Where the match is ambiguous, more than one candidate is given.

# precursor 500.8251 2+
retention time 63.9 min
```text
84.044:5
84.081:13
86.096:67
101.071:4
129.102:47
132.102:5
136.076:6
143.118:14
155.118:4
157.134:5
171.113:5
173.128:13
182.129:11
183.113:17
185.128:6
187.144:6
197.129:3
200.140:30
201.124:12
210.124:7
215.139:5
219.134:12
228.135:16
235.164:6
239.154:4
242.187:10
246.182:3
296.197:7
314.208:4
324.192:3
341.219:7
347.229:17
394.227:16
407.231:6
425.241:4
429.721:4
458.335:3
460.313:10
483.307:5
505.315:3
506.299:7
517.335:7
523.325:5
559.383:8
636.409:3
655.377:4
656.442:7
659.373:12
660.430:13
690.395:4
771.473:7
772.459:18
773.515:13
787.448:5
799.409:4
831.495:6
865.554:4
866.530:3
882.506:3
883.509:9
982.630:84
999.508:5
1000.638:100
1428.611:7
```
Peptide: QVLTVLKTV (prob. 0.99)
Modifications: none | Molecular formula: C46H85N11O13 | Monoisotopic mass: 999.6328 Da | Error: +2.8 ppm | Matched intensity: 48% | Bonds covered: 6 of 8 | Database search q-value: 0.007 | Protein match: DNA-dependent protein kinase catalytic subunit (PRKDC, P78527) | Organism: Homo sapiens | Observed mass: 999.636 Da
Ions assigned:
m/z 1000.638: precursor
m/z 86.096: immonium L/I
m/z 200.140: a2
m/z 347.229: y3
m/z 228.135: b2
m/z 84.081: immonium K-NH3
m/z 773.515: y7
m/z 660.430: y6
m/z 201.124: y2-H2O
m/z 219.134: y2
m/z 460.313: y4
m/z 559.383: y5
m/z 210.124: b2-H2O
m/z 296.197: int. VLT-H2O
m/z 341.219: b3
m/z 84.044: immonium Q-NH3
m/z 523.325: b5-H2O
m/z 425.241: b4-NH3
m/z 865.554: b8-H2O
m/z 101.071: a1
m/z 314.208: int. VLT
m/z 636.409: b6-H2O
m/z 324.192: b3-NH3
m/z 866.530: b8-NH3

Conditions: The origin of the sample is Homo sapiens. Sample conditions: run type: fraction series; strain: SK-N-MC expressing HLA-A*02:01; material: cells; health: Ewing sarcoma; treatment: untreated; extract: HLA class I peptides (bb7.2 immunoprecipitation); fraction: 3. Protease treatment was omitted before the peptides were measured. The measurements were made on Orbitrap Fusion.